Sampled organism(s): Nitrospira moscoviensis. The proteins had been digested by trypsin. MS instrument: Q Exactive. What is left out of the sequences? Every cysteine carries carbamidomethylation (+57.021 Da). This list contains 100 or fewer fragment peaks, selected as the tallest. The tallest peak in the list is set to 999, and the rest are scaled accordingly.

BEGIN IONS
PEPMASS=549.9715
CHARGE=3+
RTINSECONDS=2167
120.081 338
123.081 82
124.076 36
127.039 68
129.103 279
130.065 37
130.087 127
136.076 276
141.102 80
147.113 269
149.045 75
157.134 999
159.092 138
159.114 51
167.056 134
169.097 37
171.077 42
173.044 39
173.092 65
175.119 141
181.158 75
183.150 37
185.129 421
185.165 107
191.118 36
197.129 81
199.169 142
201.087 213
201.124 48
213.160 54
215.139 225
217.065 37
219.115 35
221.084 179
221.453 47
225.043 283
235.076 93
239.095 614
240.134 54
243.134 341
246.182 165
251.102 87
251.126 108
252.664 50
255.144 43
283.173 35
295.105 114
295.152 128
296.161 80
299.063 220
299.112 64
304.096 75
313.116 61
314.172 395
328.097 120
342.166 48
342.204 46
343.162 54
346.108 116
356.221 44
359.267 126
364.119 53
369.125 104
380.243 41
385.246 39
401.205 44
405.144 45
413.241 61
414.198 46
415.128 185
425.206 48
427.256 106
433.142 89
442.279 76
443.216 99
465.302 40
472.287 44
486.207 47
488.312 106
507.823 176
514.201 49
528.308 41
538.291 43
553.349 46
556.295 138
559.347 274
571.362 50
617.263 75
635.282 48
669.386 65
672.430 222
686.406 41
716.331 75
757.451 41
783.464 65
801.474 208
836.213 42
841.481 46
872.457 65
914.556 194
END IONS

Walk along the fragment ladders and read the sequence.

With m/z 549.9715 and charge 3+, the precursor has a neutral mass of 1646.893 Da.

y ladder as read from the C-terminus, with water plus a proton (19.018) as the base:
y1 147.113: +128.095 = K
y2 246.182: +99.069 = V
y3 359.267: +113.085 = L/I
y4 488.312: +129.045 = E
y5 559.347: +71.035 = A
y6 672.430: +113.083 = L/I
y7 801.474: +129.044 = E
y8 914.556: +113.082 = L/I
From the end of the y ladder to the whole peptide (MH+): 733.34 = a gap, not read here

Stepping through the b ions from the N-terminus, beginning from a proton (1.007):
b2 185.129: +184.122 = possibly A + L/I
b3 314.172: +129.043 = E
b4 401.205: +87.033 = S

Across the two ladders, b 401.205 to the complement of y 914.556: 333.15 = possibly F + W

The steps fix [184.122 Da]ES[333.15 Da]LELAELVK, where a mass stands for residues that they leave open. Read L as L or I.

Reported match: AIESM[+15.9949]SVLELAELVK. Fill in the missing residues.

184.122: AI, 184.121 by calculation
333.15: M[+15.9949]SV, 333.136 by calculation
The whole peptide comes to 1646.880 Da, against 1646.893 measured.

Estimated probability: 0.99
Peak identities: 129.103 = y1-H2O | 130.087 = y1-NH3 | 147.113 = y1 | 157.134 = a2 | 185.129 = b2 | 246.182 = y2 | 296.161 = b3-H2O | 314.172 = b3 | 342.204 = internal VLE | 346.108 = internal ESM[+15.9949]-H2O | 356.221 = internal LEL | 359.267 = y3 | 364.119 = internal ESM[+15.9949] | 401.205 = b4 | 413.241 = internal AELV | 427.256 = internal LELA | 443.216 = internal ELAE | 488.312 = y4 | 559.347 = y5 | 617.263 = b6-H2O | 672.430 = y6 | 716.331 = b7-H2O | 783.464 = y7-H2O | 801.474 = y7 | 914.556 = y8